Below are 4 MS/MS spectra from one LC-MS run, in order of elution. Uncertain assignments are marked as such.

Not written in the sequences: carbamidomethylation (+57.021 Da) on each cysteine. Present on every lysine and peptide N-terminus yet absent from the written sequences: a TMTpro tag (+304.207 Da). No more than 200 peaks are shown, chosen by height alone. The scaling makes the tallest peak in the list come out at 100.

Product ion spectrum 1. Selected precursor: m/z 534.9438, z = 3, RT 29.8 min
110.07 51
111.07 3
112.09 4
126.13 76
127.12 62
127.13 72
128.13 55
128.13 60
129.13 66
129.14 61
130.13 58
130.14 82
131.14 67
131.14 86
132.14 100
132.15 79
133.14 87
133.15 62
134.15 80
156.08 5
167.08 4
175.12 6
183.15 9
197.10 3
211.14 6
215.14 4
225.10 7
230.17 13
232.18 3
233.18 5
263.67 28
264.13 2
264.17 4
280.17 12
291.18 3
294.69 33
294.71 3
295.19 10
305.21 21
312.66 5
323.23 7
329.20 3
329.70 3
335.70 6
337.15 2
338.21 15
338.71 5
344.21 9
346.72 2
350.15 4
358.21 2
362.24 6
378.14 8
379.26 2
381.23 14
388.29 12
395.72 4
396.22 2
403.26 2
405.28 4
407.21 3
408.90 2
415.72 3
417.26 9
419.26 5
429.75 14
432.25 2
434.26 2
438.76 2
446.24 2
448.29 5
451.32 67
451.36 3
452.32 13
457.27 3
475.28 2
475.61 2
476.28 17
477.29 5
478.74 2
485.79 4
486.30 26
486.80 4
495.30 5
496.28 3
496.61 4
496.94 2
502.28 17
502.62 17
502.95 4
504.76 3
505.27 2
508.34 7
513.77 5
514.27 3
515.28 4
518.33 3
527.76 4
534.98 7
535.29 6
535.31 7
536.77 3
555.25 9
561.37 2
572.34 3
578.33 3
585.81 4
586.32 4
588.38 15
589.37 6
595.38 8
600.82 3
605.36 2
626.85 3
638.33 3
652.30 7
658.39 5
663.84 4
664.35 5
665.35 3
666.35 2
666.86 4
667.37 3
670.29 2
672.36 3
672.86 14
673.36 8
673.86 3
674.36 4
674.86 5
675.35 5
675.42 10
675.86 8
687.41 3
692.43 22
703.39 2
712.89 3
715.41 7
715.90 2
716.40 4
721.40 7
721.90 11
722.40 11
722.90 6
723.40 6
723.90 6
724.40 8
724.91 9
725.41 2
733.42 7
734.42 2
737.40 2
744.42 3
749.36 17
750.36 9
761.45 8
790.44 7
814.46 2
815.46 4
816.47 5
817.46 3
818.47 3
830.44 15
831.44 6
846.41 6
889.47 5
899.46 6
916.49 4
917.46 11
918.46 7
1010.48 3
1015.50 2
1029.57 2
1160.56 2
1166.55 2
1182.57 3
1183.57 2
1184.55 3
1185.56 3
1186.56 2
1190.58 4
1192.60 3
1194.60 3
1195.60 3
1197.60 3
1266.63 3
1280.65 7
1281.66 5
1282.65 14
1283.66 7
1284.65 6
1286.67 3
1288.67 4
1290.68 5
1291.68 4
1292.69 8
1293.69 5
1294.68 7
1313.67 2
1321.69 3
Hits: {"GNLS[Phospho]GN[Deamidated]SHK": "good"}
Monoisotopic mass: 1601.8060 Da
Precursor mass error: +2.2 ppm
Neutral mass: 1601.810 Da
Peaks accounted for:
451.32 y1
588.38 y2
294.69 y2²⁺
338.21 y3²⁺
790.44 y4
395.72 y4²⁺
362.24 b1
476.28 b2
329.20 y3-H2O²⁺
329.70 y3-NH3²⁺
415.72 y5-NH3²⁺
916.49 y6-H3PO4
1029.57 y7-H3PO4
572.34 b3-NH3
658.39 b4-H3PO4
715.41 b5-H3PO4
830.44 b6-H3PO4
917.46 b7-H3PO4
527.76 b8-H3PO4²⁺
448.29 a2
561.37 a3
502.28 p-H3PO4³⁺
110.07 imm H
305.21 cleaved tag
126.13 reporter
127.12 reporter
127.13 reporter
128.13 reporter
128.13 reporter
129.13 reporter
129.14 reporter
130.13 reporter
130.14 reporter
131.14 reporter
131.14 reporter
132.14 reporter
132.15 reporter
133.14 reporter
133.15 reporter
134.15 reporter
111.07 imm H+i
295.19 y2²⁺+i
338.71 y3²⁺+i
396.22 y4²⁺+i
452.32 y1+i
502.62 p-H3PO4³⁺+i
716.40 b5-H3PO4+i
831.44 b6-H3PO4+i
918.46 b7-H3PO4+i

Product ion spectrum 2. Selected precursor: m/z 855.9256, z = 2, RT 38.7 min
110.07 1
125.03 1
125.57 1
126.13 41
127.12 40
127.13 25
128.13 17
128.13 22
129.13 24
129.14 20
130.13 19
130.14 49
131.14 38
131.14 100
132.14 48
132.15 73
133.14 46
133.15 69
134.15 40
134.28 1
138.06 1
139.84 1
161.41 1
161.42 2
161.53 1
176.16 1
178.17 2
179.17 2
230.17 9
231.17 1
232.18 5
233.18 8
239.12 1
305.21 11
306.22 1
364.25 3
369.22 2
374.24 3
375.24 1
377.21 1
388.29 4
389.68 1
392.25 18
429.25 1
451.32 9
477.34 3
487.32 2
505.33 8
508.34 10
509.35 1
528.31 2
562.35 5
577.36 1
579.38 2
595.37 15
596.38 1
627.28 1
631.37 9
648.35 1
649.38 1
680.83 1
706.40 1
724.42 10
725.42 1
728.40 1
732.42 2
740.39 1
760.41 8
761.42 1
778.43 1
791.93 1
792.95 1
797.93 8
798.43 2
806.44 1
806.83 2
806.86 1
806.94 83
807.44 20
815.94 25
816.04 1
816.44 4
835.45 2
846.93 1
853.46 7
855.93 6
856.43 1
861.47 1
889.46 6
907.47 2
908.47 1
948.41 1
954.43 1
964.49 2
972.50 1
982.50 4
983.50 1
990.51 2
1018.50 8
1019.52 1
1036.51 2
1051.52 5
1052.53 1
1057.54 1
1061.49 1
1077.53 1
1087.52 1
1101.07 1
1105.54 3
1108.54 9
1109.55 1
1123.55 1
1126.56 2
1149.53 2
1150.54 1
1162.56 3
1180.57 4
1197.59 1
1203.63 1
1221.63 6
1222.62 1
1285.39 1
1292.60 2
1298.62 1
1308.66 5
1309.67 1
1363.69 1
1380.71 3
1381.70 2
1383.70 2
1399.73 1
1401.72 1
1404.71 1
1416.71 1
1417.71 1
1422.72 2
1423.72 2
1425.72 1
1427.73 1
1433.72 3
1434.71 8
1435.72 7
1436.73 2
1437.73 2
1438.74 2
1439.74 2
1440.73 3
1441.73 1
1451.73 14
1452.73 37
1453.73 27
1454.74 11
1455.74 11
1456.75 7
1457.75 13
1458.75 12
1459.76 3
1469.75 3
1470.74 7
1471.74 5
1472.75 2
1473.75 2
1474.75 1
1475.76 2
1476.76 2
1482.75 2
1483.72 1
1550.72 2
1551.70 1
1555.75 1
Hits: {"SLGS[Phospho]EEESGK": "firm"}
Monoisotopic mass: 1709.8370 Da
Precursor mass error: -0.2 ppm
Neutral mass: 1709.837 Da
Peaks accounted for:
451.32 y1
508.34 y2
595.37 y3
724.42 y4
853.46 y5
982.50 y6
392.25 b1
505.33 b2
562.35 b3
577.36 y3-H2O
706.40 y4-H2O
835.45 y5-H2O
964.49 y6-H2O
1051.52 y7-H3PO4
1108.54 y8-H3PO4
1221.63 y9-H3PO4
487.32 b2-H2O
631.37 b4-H3PO4
760.41 b5-H3PO4
889.46 b6-H3PO4
1018.50 b7-H3PO4
1105.54 b8-H3PO4
1162.56 b9-H3PO4
364.25 a1
477.34 a2
806.94 p-H3PO4²⁺
846.93 p-H2O²⁺
855.93 p²⁺
305.21 cleaved tag
126.13 reporter
127.12 reporter
127.13 reporter
128.13 reporter
128.13 reporter
129.13 reporter
129.14 reporter
130.13 reporter
130.14 reporter
131.14 reporter
131.14 reporter
132.14 reporter
132.15 reporter
133.14 reporter
133.15 reporter
134.15 reporter
306.22 cleaved tag+i
509.35 y2+i
596.38 y3+i
725.42 y4+i
761.42 b5-H3PO4+i
807.44 p-H3PO4²⁺+i
856.43 p²⁺+i
983.50 y6+i
1052.53 y7-H3PO4+i
1109.55 y8-H3PO4+i

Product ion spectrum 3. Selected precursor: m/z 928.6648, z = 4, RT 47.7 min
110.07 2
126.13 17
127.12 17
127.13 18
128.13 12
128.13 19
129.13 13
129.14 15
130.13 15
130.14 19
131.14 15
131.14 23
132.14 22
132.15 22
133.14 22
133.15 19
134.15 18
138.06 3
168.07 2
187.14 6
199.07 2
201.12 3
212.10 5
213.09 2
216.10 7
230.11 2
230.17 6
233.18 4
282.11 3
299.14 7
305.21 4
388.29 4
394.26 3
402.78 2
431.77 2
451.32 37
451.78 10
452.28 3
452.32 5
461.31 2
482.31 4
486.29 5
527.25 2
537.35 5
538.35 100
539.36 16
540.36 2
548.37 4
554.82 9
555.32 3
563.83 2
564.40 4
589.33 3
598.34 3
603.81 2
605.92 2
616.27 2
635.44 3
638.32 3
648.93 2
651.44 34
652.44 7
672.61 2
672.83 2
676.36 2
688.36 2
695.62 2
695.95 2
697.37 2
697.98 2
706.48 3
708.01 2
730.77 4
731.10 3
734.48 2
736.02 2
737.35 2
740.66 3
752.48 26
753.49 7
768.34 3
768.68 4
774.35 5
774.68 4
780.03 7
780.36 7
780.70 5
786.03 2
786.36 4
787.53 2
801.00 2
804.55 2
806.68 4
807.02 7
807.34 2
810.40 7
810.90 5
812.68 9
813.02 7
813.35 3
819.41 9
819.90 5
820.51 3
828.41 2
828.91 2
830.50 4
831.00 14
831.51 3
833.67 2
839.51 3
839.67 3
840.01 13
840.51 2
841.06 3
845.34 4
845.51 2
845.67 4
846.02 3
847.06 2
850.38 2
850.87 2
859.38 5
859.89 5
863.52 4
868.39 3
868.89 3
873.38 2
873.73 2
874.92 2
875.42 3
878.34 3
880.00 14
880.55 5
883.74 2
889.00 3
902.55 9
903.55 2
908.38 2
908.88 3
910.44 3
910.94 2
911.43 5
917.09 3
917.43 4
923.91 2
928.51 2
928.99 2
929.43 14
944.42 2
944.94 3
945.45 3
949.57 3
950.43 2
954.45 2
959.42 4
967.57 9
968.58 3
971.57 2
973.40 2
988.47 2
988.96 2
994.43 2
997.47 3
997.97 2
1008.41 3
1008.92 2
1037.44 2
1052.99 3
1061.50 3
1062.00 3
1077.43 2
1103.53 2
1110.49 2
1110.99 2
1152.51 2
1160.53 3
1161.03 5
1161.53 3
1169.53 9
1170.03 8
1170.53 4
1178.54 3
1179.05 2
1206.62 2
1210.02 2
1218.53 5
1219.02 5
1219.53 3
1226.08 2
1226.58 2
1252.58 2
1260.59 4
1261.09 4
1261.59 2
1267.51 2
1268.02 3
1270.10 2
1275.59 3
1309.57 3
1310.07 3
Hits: {"RGLRDS[Phospho]HS[Phospho]S[Phospho]EEDEASSQTDLSQTISK": "fair", "RGLRDS[Phospho]HS[Phospho]SEEDEAS[Phospho]SQTDLSQTISK": "speculative", "RGLRDS[Phospho]HS[Phospho]SEEDEASS[Phospho]QTDLSQTISK": "speculative"}
Neutral mass: 3710.630 Da
Peaks accounted for (best match):
451.32 y1
538.35 y2
651.44 y3
752.48 y4
967.57 y6
461.31 b1
787.53 b4
394.26 b4²⁺
902.55 b5
451.78 b5²⁺
603.81 b7²⁺
734.48 y4-H2O
863.52 y5-NH3
431.77 y5-H2O²⁺
949.57 y6-H2O
1161.03 y18-H2O²⁺
971.57 b6-H3PO4
486.29 b6-H3PO4²⁺
554.82 b7-H3PO4²⁺
638.32 b8-H3PO4²⁺
850.87 b11-H3PO4²⁺
908.38 b12-H3PO4²⁺
1008.41 b14-H3PO4²⁺
1267.51 b19-H3PO4²⁺
201.12 internal-LS
212.10 internal-QT-H2O
216.10 internal-SQ
230.11 internal-QT
110.07 imm H
305.21 cleaved tag
126.13 reporter
127.12 reporter
127.13 reporter
128.13 reporter
128.13 reporter
129.13 reporter
129.14 reporter
130.13 reporter
130.14 reporter
131.14 reporter
131.14 reporter
132.14 reporter
132.15 reporter
133.14 reporter
133.15 reporter
134.15 reporter
452.28 b5²⁺+i
452.32 y1+i
539.36 y2+i
540.36 y2+2i
555.32 b7-H3PO4²⁺+i
652.44 y3+i
753.49 y4+i
903.55 b5+i
908.88 b12-H3PO4²⁺+i
968.58 y6+i
1008.92 b14-H3PO4²⁺+i
1161.53 y18-H2O²⁺+i
1268.02 b19-H3PO4²⁺+i

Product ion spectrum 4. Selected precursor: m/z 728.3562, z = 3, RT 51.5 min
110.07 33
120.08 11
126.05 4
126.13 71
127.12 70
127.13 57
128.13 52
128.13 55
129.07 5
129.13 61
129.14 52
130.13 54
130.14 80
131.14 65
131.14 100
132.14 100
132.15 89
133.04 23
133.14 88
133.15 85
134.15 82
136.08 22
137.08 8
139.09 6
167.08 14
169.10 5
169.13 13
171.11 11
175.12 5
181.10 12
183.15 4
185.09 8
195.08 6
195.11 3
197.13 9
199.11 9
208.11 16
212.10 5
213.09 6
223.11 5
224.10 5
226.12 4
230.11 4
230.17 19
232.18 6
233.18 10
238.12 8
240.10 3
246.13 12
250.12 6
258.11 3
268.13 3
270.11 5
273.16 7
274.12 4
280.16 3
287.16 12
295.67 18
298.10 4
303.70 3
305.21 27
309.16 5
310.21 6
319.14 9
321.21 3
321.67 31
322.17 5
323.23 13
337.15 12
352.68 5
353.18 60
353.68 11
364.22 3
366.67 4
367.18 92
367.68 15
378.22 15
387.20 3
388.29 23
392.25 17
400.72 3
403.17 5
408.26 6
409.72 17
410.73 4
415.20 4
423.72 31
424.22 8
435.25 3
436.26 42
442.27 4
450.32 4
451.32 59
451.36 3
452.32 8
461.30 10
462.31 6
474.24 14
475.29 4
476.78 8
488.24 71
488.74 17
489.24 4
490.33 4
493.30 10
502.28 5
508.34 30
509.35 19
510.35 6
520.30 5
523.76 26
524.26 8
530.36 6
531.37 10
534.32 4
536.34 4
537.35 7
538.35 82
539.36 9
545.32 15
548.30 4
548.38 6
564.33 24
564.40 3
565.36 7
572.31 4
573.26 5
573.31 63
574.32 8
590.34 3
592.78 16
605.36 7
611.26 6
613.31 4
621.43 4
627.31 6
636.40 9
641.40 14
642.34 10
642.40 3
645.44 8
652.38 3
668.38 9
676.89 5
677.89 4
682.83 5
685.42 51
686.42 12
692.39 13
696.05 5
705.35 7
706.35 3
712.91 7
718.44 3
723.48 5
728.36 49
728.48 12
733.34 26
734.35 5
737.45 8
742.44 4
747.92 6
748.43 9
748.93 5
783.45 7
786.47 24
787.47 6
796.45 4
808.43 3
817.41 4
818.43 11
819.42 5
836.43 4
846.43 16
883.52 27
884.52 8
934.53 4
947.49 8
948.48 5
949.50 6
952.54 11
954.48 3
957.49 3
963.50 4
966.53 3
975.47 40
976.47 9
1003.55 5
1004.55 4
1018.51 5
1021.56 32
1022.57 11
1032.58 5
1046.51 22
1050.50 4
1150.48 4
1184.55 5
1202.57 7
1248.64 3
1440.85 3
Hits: {"MHCLEASS[Phospho]PTFSK": "good"}
Monoisotopic mass: 2182.0449 Da
Precursor mass error: +0.9 ppm
Neutral mass: 2182.047 Da
Peaks accounted for:
451.32 y1
538.35 y2
685.42 y3
786.47 y4
883.52 y5
442.27 y5²⁺
436.26 b1
573.31 b2
287.16 b2²⁺
733.34 b3
367.18 b3²⁺
846.43 b4
423.72 b4²⁺
975.47 b5
488.24 b5²⁺
1046.51 b6
523.76 b6²⁺
952.54 y6-H3PO4
476.78 y6-H3PO4²⁺
520.30 y7-H3PO4²⁺
1202.57 b8-H3PO4
408.26 a1
545.32 a2
705.35 a3
818.43 a4
1018.51 a6
171.11 internal-PT-CO
181.10 internal-PT-H2O
199.11 internal-PT
246.13 internal-CL-CO
274.12 internal-CL
298.10 internal-HC
403.17 internal-CLE
110.07 imm H
120.08 imm F
133.04 imm C(cam)
305.21 cleaved tag
126.13 reporter
127.12 reporter
127.13 reporter
128.13 reporter
128.13 reporter
129.13 reporter
129.14 reporter
130.13 reporter
130.14 reporter
131.14 reporter
131.14 reporter
132.14 reporter
132.15 reporter
133.14 reporter
133.15 reporter
134.15 reporter
367.68 b3²⁺+i
424.22 b4²⁺+i
452.32 y1+i
488.74 b5²⁺+i
489.24 b5²⁺+2i
524.26 b6²⁺+i
539.36 y2+i
574.32 b2+i
686.42 y3+i
706.35 a3+i
734.35 b3+i
787.47 y4+i
884.52 y5+i
976.47 b5+i

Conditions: The sample was sourced from Homo sapiens. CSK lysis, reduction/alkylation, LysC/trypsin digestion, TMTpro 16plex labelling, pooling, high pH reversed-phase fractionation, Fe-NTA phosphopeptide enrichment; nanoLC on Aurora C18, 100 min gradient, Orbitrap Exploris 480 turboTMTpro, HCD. The sample: strain: HEC-50B; material: cells; time: 12 days culture; extract: phosphopeptides (Fe-NTA enrichment); mixed conditions: wild type and MAPK14 knockout, 2D monolayer and 3D spheroid; fraction: 2. The digestion used trypsin. Instrument: Orbitrap Exploris 480, HCD.